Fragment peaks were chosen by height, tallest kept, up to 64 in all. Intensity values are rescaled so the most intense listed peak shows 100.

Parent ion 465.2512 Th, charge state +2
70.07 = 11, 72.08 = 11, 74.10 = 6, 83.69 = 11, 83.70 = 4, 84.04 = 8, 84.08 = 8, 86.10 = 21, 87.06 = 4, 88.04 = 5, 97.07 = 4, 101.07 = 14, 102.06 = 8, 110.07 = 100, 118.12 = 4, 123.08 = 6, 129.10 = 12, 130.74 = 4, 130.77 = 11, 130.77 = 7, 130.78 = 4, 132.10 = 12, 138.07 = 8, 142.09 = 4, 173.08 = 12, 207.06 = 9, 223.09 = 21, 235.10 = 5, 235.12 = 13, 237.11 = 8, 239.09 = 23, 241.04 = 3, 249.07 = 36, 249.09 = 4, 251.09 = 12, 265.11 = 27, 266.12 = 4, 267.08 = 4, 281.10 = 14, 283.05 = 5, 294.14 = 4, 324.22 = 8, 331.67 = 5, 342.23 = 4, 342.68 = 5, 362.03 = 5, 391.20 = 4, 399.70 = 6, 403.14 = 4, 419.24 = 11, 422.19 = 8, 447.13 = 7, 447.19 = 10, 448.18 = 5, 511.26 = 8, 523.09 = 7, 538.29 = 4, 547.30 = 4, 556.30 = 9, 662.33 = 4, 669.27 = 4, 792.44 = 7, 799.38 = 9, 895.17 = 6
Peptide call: HPALHQNL - 99%
PTMs: none
Formula: C41H64N14O11
Monoisotopic mass: 928.4879 Da
Mass error: -0.1 ppm
Species: Homo sapiens
Observed mass: 928.488 Da
Residues whose order the peaks leave open: A3-L4
Fragment assignments:
70.07 = 11 P immonium, 72.08 = 11 unknown, 74.10 = 6 unknown, 83.69 = 11 unknown, 83.70 = 4 unknown, 84.04 = 8 Q-NH3 immonium, 84.08 = 8 unknown, 86.10 = 21 L/I immonium, 87.06 = 4 N immonium, 88.04 = 5 unknown, 97.07 = 4 unknown, 101.07 = 14 Q immonium, 102.06 = 8 unknown, 110.07 = 100 H immonium, 118.12 = 4 unknown, 123.08 = 6 unknown, 129.10 = 12 unknown, 130.74 = 4 unknown, 130.77 = 11 unknown, 130.77 = 7 unknown, 130.78 = 4 unknown, 132.10 = 12 y1, 138.07 = 8 unknown, 142.09 = 4 unknown, 173.08 = 12 unknown, 207.06 = 9 unknown, 223.09 = 21 unknown, 235.10 = 5 unknown, 235.12 = 13 b2, 237.11 = 8 unknown, 239.09 = 23 unknown, 241.04 = 3 unknown, 249.07 = 36 unknown, 249.09 = 4 unknown, 251.09 = 12 unknown, 265.11 = 27 unknown, 266.12 = 4 unknown, 267.08 = 4 unknown, 281.10 = 14 unknown, 283.05 = 5 unknown, 294.14 = 4 unknown, 324.22 = 8 unknown, 331.67 = 5 unknown, 342.23 = 4 unknown, 342.68 = 5 b6++, 362.03 = 5 unknown, 391.20 = 4 b7-NH3++, 399.70 = 6 b7++, 403.14 = 4 unknown, 419.24 = 11 b4, 422.19 = 8 unknown, 447.13 = 7 unknown, 447.19 = 10 unknown, 448.18 = 5 unknown, 511.26 = 8 y4, 523.09 = 7 unknown, 538.29 = 4 b5-H2O, 547.30 = 4 int. PALHQ, 556.30 = 9 b5, 662.33 = 4 unknown, 669.27 = 4 unknown, 792.44 = 7 y7, 799.38 = 9 unknown, 895.17 = 6 unknown

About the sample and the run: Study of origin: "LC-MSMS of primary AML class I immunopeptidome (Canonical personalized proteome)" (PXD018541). The biological source of the sample is Homo sapiens. The sample: material: leukemic blasts; clinical group: acute myeloid leukemia; extract: MHC class I peptides. Protease digestion: not performed. Acquisition was done on Q Exactive HF.